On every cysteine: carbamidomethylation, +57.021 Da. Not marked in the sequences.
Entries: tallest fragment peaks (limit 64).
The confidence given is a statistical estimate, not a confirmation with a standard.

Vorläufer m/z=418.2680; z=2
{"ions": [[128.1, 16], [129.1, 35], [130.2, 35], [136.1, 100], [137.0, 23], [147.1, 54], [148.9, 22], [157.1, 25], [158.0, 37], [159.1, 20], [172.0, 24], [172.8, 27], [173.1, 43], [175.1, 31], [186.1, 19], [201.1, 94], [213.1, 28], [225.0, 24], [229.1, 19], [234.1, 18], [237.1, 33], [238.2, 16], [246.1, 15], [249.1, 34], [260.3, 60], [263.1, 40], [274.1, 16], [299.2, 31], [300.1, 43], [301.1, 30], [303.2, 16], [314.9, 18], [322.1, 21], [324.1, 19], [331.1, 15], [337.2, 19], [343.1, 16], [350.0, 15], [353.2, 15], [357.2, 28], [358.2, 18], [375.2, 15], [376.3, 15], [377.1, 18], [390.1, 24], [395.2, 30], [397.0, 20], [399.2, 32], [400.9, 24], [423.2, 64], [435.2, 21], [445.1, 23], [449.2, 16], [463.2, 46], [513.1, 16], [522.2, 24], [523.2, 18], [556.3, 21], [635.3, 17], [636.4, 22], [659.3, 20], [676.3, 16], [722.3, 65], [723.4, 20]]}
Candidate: ISIVYLK
Confidence: 99%
Theoretical neutral mass: 834.5215 Da; Cleavages seen: 6 of 6; Source protein: Tetratricopeptide TPR_2 (Tery_3235, Q10ZH4); Protein positions: 568-574; Species: Trichodesmium erythraeum; Order not fixed by the main ion series: none
Peak assignments:
129.1	y1-H2O
136.1	imm Y
147.1	y1
173.1	a2
201.1	b2
260.3	y2
395.2	b4-H2O
423.2	y3
522.2	y4
635.3	y5
722.3	y6
723.4	y6+i

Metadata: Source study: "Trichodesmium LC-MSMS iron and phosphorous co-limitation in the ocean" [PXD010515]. The biological source of the sample is Trichodesmium erythraeum IMS101. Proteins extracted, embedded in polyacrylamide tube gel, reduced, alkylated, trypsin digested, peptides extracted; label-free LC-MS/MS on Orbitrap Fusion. Sample details: strain: IMS101. Cleavage enzyme: trypsin. Source instrument: Orbitrap Fusion. Fragment masses are of low resolution, good to about 0.5 m/z.